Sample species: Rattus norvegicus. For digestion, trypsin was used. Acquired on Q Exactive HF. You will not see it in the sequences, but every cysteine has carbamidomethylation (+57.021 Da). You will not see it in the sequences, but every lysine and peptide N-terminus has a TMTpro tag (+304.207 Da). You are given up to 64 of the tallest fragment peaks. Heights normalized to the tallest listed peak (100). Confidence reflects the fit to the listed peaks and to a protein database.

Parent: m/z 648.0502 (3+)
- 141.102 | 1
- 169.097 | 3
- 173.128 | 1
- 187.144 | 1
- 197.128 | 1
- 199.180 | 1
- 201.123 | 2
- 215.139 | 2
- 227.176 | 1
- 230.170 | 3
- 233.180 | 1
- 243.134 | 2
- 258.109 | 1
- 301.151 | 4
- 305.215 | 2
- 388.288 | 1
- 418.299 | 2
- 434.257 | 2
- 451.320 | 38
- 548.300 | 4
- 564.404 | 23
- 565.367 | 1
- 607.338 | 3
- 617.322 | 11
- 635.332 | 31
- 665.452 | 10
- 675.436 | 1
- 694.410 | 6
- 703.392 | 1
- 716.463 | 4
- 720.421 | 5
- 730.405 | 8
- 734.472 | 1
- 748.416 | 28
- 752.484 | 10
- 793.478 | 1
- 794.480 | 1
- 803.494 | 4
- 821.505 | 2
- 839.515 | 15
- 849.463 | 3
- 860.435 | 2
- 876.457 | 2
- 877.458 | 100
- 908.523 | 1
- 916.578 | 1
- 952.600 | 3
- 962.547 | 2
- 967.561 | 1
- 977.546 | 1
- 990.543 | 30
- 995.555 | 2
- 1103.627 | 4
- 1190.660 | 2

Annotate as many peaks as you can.
451.32 y1, 564.40 y2, 665.45 y3, 752.48 y4, 839.52 y5, 952.60 y6, 434.26 b1, 548.30 b2, 635.33 b3, 748.42 b4, 877.46 b5, 990.54 b6, 1103.63 b7, 1190.66 b8, 734.47 y4-H2O, 821.51 y5-H2O, 617.32 b3-H2O, 730.41 b4-H2O, 860.44 b5-NH3, 607.34 a3, 720.42 a4, 849.46 a5, 962.55 a6, 173.13 internal-SI-CO, 187.14 internal-TI-CO, 197.13 internal-TI-H2O, 199.18 internal-IL-CO, 201.12 internal-SI, 215.14 internal-TI, 227.18 internal-IL, 243.13 internal-IE, 305.22 intact tag

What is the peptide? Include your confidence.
{"ENSIEILSSTIK": "high"}

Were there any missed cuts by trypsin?
No site was missed.